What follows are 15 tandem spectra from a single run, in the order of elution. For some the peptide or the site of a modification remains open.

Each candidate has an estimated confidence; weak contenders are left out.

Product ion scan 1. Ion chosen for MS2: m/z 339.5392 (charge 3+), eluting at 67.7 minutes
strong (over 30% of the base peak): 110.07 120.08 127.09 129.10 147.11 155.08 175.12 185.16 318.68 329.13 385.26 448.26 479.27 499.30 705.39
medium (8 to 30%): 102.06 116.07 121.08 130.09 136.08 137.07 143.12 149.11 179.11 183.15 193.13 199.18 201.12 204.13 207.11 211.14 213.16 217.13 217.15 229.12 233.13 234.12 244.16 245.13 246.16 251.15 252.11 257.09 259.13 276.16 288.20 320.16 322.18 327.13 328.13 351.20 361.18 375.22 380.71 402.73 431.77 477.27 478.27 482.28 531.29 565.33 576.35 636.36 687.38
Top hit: GPIIHNPIR, 0.99
Mass error: +3.0 ppm | Source protein: Uroporphyrinogen decarboxylase (LOC112285733, A0A2K1K7K0) | Organism: Physcomitrium patens | Measured neutral mass: 1015.596 Da
Peak annotations: imm H at 110.07, a2 at 127.09, y3 at 385.26, y4 at 499.30, y5²⁺ at 318.68, b2 at 155.08, y1 at 175.12, y5 at 636.36, y6²⁺ at 375.22, y7²⁺ at 431.77, y3²⁺ at 193.13, y2 at 288.20, y4-NH3 at 482.28, b2-H2O at 137.07

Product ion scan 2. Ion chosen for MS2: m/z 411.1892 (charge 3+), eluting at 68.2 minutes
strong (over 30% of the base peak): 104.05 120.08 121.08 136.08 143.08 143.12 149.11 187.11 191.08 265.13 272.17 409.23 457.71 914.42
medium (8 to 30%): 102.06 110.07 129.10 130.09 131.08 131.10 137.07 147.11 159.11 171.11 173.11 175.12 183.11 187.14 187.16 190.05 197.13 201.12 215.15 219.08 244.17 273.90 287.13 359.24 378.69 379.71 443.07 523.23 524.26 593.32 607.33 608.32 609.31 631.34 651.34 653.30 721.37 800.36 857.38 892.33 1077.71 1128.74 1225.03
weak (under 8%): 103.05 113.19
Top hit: VSMGGFEDHPR, 0.99
Mass error: +0.5 ppm | Source protein: Uncharacterized protein (LOC112279795, A0A7I4DEK9) | Organism: Physcomitrium patens | Measured neutral mass: 1230.546 Da
Peak annotations: imm F at 120.08, y8 at 914.42, b2 at 187.11, imm M at 104.05, y2 at 272.17, y3 at 409.23, y8²⁺ at 457.71, a2 at 159.11, y1 at 175.12, imm H at 110.07, y7 at 857.38, y4 at 524.26, y5 at 653.30, y9²⁺ at 523.23, imm E at 102.06, y6 at 800.36

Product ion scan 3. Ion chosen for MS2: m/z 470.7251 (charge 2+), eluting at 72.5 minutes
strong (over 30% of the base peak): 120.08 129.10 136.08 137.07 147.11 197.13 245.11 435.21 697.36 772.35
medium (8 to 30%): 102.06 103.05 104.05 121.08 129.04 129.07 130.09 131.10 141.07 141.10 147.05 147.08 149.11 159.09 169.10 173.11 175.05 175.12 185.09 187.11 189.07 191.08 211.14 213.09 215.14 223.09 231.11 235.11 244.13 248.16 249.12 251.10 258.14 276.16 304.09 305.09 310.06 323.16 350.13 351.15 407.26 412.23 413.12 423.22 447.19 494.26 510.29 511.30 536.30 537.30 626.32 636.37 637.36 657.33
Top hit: APDYAFEK, 0.99
Mass error: +2.0 ppm | Source protein: Puromycin-sensitive aminopeptidase (LOC112277956, A0A2K1IBD5) | Organism: Physcomitrium patens | Measured neutral mass: 939.436 Da
Peak annotations: y7²⁺ at 435.21, y6 at 772.35, imm Y at 136.08, y1-H2O at 129.10, y1 at 147.11, imm F at 120.08, y5 at 657.33, a2 at 141.10, y1-NH3 at 130.09, y4 at 494.26, y3 at 423.22, b2 at 169.10, y2 at 276.16, internal DYA at 350.13, y2-H2O at 258.14, b4 at 447.19, imm E at 102.06

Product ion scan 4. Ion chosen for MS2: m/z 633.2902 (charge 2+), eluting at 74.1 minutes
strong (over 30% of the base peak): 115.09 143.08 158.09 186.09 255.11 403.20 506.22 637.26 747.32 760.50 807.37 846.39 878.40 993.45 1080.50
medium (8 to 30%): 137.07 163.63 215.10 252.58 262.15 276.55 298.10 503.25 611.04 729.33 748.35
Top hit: NASFVDEEAGAR, 0.90
Mass error: -2.0 ppm | Source protein: Hydroxymethylglutaryl-CoA synthase (LOC112283357, A9T7U1) | Organism: Physcomitrium patens | Measured neutral mass: 1264.566 Da
Peak annotations: y9 at 993.45, y10 at 1080.50, a2 at 158.09, b3-H2O at 255.11, b2 at 186.09, y8 at 846.39, y7 at 747.32, y5 at 503.25, internal VD at 215.10
Likely co-fragmented peptide: AAEDAGLMDESR (2+, m/z 632.78): b2 at 143.08, y2 at 262.15, y4 at 506.22, y5 at 637.26, y7 at 807.37, y8 at 878.40

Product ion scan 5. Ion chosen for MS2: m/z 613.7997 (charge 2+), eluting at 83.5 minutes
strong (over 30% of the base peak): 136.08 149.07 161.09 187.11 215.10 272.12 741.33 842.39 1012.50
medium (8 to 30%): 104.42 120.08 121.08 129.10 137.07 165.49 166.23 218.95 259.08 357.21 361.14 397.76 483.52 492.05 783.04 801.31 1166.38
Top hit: DVGLTGSSAYEK, 0.90
Mass error: +1.8 ppm | Source protein: EF1Bgamma class glutathione S-transferase (EF1Bgamma2, A9RWY6) | Organism: Physcomitrium patens | Measured neutral mass: 1225.585 Da
Peak annotations: a2 at 187.11, y8 at 842.39, b3 at 272.12, y10 at 1012.50, b2 at 215.10, y7 at 741.33, imm Y at 136.08, y1-H2O at 129.10

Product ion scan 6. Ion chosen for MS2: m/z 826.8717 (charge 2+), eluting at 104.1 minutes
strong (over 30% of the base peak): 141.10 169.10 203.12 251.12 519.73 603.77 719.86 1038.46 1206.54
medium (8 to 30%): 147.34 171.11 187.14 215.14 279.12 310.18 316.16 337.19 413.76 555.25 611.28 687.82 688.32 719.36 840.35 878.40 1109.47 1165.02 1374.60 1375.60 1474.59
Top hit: FMPAPAPTGGDGYSER, 0.90
Mass error: -0.7 ppm | Source protein: Uncharacterized protein (LOC112279795, A0A7I4DEK9) | Organism: Physcomitrium patens | Measured neutral mass: 1651.729 Da
Peak annotations: y10 at 1038.46, y10²⁺ at 519.73, internal PA at 169.10, y12 at 1206.54, y12²⁺ at 603.77, internal PA-CO at 141.10, a2 at 251.12, b2 at 279.12, y14²⁺ iso1 at 688.32, internal PAPA at 337.19, y11²⁺ at 555.25, y14²⁺ at 687.82, y11 at 1109.47, y14 iso1 at 1375.60, y5 at 611.28, y8 at 840.35, y14 at 1374.60

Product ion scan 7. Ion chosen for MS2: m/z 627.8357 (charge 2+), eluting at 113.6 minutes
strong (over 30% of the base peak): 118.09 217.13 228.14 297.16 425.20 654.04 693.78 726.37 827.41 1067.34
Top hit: INSITPPGNWR, 0.45; alternatively LNSITPPGNWR, 0.45
Measured neutral mass: 1253.657 Da
Peak annotations for the first candidate: y6 at 726.37, b2 at 228.14, b3-H2O at 297.16, y7 at 827.41

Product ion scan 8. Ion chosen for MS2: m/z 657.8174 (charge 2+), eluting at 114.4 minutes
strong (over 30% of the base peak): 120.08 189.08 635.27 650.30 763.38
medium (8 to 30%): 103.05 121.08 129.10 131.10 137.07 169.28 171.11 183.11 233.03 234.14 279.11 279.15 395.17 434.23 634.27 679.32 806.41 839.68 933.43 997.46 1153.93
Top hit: IGFSM(+15.99)ITDAESK, 0.99
Mass error: +2.2 ppm | Source protein: Cysteine synthase (LOC112274661, A9SEU2) | Organism: Physcomitrium patens | Measured neutral mass: 1313.620 Da
Peak annotations: imm F at 120.08, y6 at 650.30, y7 at 763.38, y4 at 434.23, b2 at 171.11, y2 at 234.14, y1-H2O at 129.10, y9 at 997.46

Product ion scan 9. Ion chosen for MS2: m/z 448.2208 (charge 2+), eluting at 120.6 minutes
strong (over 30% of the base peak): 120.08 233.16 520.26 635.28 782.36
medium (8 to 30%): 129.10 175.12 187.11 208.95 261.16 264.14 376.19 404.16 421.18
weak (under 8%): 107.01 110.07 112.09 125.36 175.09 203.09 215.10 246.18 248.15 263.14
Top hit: LFDVMDR, 0.99
Mass error: +0.1 ppm | Source protein: Lipoxygenase (LOC112292633, A9U1H4) | Organism: Physcomitrium patens | Measured neutral mass: 894.427 Da
Peak annotations: imm F at 120.08, y5 at 635.28, a2 at 233.16, y4 at 520.26, y6 at 782.36, y1 at 175.12, y3 at 421.18, internal DV-CO at 187.11, b3 at 376.19, b2 at 261.16, y3-NH3 at 404.16, internal DV at 215.10, imm R-NH3 at 112.09

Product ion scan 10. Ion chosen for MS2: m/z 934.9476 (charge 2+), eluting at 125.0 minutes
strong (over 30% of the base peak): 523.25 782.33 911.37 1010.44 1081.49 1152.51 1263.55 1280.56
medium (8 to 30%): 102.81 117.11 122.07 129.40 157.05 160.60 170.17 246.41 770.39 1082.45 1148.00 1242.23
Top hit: SSLTSLQAAVESGDSSSSR, 0.90
Mass error: +2.5 ppm | Source protein: Maintenance of Photosystem II under High light 2 C-terminal domain-containing protein (LOC112276691, A0A2K1IFU5) | Organism: Physcomitrium patens | Measured neutral mass: 1867.881 Da
Peak annotations: y11 at 1081.49, y12 at 1152.51, y9 at 911.37, y5 at 523.25, y13 at 1280.56, y10 at 1010.44, y13-NH3 at 1263.55, y8 at 782.33, b8-H2O at 770.39

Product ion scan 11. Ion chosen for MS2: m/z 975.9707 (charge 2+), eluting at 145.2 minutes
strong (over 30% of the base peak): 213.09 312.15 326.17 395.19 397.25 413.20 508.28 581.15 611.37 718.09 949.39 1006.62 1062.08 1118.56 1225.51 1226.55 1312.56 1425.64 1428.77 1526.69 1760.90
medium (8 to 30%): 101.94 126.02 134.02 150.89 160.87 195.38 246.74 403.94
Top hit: IPDVTLSYLDDDNQSQK, 0.90
Mass error: +2.6 ppm | Measured neutral mass: 1949.927 Da
Peak annotations: y11 at 1312.56, internal PDV at 312.15, y10 at 1225.51, y12 at 1425.64, b3 at 326.17, internal PDVT at 413.20, y8 at 949.39, b5-H2O at 508.28, y13 at 1526.69

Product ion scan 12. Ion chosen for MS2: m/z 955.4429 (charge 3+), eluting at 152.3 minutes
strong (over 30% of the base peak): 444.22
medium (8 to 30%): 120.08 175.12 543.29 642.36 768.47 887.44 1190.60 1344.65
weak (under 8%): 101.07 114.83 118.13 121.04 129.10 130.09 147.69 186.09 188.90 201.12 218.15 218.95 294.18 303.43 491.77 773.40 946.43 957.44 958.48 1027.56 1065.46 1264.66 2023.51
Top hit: TTDC(+57.02)TGGILSIQTDQGEEANMVVPGDR, 0.90
Mass error: +3.7 ppm | Measured neutral mass: 2863.307 Da
Peak annotations: y4 at 444.22, y5 at 543.29, y6 at 642.36, y1 at 175.12, y8 at 887.44, y7 at 773.40, y9 at 958.48, internal LS at 201.12, internal QG at 186.09, imm Q at 101.07

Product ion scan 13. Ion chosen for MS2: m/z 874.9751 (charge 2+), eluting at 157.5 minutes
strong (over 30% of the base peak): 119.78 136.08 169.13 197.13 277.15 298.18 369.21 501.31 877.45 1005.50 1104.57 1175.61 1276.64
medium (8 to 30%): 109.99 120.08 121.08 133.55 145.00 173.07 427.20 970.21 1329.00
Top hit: YLPVTAVQNFDAAALR, 0.90
Mass error: +5.7 ppm | Source protein: Plastid lipid-associated protein/fibrillin conserved domain-containing protein (LOC112285615, A0A2K1K8B0) | Organism: Physcomitrium patens | Measured neutral mass: 1747.936 Da
Peak annotations: y9 at 1005.50, imm Y at 136.08, y12 at 1276.64, internal PV at 197.13, internal PV-CO at 169.13, internal PVT at 298.18, y10 at 1104.57, internal PVTA at 369.21, y8 at 877.45, y5 at 501.31, b2 at 277.15, y11 at 1175.61, imm F at 120.08

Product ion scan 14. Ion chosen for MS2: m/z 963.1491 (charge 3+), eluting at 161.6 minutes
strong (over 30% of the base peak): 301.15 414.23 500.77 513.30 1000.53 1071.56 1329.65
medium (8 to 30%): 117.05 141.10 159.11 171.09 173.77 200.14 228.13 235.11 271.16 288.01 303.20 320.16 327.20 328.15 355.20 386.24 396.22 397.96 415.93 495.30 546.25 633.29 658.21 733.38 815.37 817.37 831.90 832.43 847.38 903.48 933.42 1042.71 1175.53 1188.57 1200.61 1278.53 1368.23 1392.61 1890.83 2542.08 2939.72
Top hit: SVNLVPETFASVDAQEEAPAVEETAGVK, 0.90
Mass error: +4.2 ppm | Measured neutral mass: 2886.425 Da
Peak annotations: y10 at 1000.53, b4 at 414.23, b3 at 301.15, y11 at 1071.56, b5 at 513.30, y10²⁺ at 500.77, y13 at 1329.65, internal VNL at 327.20, b5-H2O at 495.30, a4 at 386.24, b4-H2O at 396.22, y8 at 832.43, y3 at 303.20, internal NL at 228.13, y12 at 1200.61, y9 at 903.48, internal PET at 328.15, a2 at 159.11, internal NL-CO at 200.14, internal PETFAS at 633.29, y7 at 733.38

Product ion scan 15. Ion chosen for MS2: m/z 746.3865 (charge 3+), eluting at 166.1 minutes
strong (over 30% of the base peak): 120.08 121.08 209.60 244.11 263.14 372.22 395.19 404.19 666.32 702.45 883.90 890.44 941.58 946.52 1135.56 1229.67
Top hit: FQQVYVDQPSVEDTISILR, 0.90
Mass error: +0.0 ppm | Source protein: Clp R domain-containing protein (LOC112276563, A0A2K1IG27) | Organism: Physcomitrium patens | Measured neutral mass: 2236.138 Da
Peak annotations: imm F at 120.08, y8 at 946.52, y11 at 1229.67, b5 at 666.32, b3 at 404.19, internal VY at 263.14, y6 at 702.45

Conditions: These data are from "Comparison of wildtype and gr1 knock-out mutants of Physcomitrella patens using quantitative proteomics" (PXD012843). Sample: Physcomitrium patens. The sample: material: protonema; treatment: high light; time: 1 h; mixed genotypes: wild type background (plastid roGFP2 sensor line) and gr1 knockout. Protein digestion was performed with trypsin. Mass spectrometer Q Exactive, fragmentation HCD.